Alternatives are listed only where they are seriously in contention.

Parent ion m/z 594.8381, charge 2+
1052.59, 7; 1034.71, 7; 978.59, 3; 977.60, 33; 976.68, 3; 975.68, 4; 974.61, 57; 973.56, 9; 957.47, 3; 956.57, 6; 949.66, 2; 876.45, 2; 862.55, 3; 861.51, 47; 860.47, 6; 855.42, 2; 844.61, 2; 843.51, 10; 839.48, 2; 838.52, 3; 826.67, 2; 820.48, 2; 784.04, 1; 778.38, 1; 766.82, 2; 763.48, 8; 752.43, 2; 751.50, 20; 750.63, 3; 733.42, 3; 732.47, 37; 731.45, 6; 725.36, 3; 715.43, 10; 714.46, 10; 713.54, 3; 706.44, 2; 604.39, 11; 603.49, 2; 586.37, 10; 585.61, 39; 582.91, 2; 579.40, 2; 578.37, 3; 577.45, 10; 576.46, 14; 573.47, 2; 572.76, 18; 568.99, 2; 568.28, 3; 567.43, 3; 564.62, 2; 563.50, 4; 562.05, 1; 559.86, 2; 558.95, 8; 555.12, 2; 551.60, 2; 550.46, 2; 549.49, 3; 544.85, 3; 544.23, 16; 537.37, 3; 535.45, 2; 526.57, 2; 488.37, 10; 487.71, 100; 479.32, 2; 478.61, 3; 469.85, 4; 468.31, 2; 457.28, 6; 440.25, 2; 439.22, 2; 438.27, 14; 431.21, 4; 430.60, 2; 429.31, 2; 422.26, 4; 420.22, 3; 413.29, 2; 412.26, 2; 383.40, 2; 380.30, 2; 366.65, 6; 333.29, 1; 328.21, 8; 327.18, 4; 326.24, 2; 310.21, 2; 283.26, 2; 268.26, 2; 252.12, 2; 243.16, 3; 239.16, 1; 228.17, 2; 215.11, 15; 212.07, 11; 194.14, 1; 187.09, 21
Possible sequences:
1. TLLEQR[Label:13C(6)15N(4)]PEGK[Label:13C(6)15N(2)], high
Mods: a heavy SILAC label on R6 and a heavy SILAC label on K10
Error: -1.1 ppm
Intensity explained: 66%
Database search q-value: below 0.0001
Protein: L-lactate dehydrogenase 1 (ldh1, A6QDL6)
Protein positions: 199-208
Taxon: Staphylococcus aureus
Residues the ladder does not order: P7-E8
Ion assignments: 187.09 [a2]; 212.07 [y2]; 215.11 [b2]; 328.21 [b3]; 420.22 [y4-H2O]; 429.31 [a4]; 438.27 [y4]; 457.28 [b4]; 487.71 [y8^2]; 544.23 [y9^2]; 567.43 [b5-H2O]; 568.28 [b5-NH3]; 585.61 [precursor-H2O^2]; 604.39 [y5]; 714.46 [y6-H2O]; 732.47 [y6]; 751.50 [b6]; 752.43 [b6 M+1]; 843.51 [y7-H2O]; 844.61 [y7-H2O M+1]; 861.51 [y7]; 862.55 [y7 M+1]; 956.57 [y8-H2O]; 974.61 [y8]; 975.68 [y8 M+1]; 977.60 [b8]; 978.59 [b8 M+1]; 1034.71 [b9]

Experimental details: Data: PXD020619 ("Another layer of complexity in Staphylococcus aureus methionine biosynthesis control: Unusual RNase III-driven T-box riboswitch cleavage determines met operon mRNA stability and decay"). Sample organism: Staphylococcus aureus subsp. aureus str. Newman. The proteins had been digested by trypsin. MS/MS fragmentation: CID. Expect fragment mass errors of up to 0.5 m/z.